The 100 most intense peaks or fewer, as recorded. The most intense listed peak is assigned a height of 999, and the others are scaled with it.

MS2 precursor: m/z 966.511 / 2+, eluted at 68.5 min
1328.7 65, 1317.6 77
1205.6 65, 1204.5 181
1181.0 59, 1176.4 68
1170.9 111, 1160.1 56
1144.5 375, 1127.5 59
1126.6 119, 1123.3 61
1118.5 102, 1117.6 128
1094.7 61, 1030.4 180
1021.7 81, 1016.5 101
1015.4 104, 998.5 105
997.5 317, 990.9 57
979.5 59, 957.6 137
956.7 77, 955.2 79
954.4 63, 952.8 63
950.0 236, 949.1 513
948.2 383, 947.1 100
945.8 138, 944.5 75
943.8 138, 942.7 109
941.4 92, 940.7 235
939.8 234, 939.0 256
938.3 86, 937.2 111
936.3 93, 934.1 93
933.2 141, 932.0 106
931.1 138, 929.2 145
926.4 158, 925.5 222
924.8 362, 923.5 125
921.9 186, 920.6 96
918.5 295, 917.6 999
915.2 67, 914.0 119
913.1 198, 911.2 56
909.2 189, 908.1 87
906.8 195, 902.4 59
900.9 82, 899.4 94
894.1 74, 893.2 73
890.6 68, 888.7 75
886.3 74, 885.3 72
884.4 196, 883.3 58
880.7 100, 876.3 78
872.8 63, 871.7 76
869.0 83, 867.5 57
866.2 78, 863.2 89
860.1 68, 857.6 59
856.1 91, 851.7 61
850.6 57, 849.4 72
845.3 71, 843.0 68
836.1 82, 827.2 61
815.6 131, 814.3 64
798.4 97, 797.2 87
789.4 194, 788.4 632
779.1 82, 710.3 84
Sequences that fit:
1. ASLEVDLSSIEPGSTVTVK | 90%
Elemental formula: C83H142N20O32 | Bonds covered: 7 of 18 | Cleavage: one end was not made by the enzyme | Residues the ladder does not order: S2-D6, P12-K19
Peak identities: y9+ = 917.6; y8+ = 788.4; b11+ = 1144.5; b10-H2O+ = 997.5; y9+ iso1 = 918.5; b9-H2O+ = 884.4; y8+ iso1 = 789.4; y12+ = 1204.5; y10+ = 1030.4; y18++ = 931.1; parent-H2O++ = 957.6; y11+ = 1117.6; b11-H2O+ = 1126.6; b10-H2O+ iso1 = 998.5; b10+ = 1015.4; y11+ iso1 = 1118.5; b8-H2O+ = 797.2; b7-H2O+ = 710.3; y13+ = 1317.6; b9-H2O+ iso1 = 885.3; y12+ iso1 = 1205.6; b9+ = 902.4; b11-H2O+ iso1 = 1127.5

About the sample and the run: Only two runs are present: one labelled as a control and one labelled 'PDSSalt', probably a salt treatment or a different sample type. The proteins underwent trypsin digestion. The fragmentation method was CID. Fragments were measured at unit resolution, so match them within 0.5 m/z.